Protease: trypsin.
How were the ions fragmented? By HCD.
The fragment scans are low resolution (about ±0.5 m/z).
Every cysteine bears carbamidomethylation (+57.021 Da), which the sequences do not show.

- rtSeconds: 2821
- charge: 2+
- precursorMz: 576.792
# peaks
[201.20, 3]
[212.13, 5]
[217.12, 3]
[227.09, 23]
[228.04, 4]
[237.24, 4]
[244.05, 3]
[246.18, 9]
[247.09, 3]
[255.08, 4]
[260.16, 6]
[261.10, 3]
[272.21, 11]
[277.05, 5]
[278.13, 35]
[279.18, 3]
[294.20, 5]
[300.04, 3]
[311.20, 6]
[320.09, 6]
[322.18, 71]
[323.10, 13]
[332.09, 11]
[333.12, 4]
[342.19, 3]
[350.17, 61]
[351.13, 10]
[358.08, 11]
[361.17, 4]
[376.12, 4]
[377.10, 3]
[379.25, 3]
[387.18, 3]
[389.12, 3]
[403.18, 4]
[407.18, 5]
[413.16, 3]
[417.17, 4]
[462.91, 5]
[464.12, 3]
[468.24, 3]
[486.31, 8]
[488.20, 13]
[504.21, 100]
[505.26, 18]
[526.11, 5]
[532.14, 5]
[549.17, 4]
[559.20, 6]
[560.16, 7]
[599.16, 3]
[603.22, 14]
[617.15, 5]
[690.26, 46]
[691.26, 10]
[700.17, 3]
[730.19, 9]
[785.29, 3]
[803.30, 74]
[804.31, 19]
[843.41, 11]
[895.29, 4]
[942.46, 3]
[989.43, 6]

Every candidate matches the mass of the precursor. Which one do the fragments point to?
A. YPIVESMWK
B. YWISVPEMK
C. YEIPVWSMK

B fits best. Count the b and y ions that match: 4 for A, 9 for B and 2 for C.

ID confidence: 99%
What each peak is: y2-H2O (260.16); y2 (278.13); a2 (322.18); b2-H2O (332.09); b2 (350.17); b2 isotope (351.13); y3-H2O (389.12); y3 (407.18); y8-H2O²⁺ or y4-H2O (486.31); y4 (504.21); y4 isotope (505.26); b4-H2O (532.14); y5 (603.22); y6 (690.26); y6 isotope (691.26); y7-H2O (785.29); y7 (803.30); y7 isotope (804.31); y8 (989.43)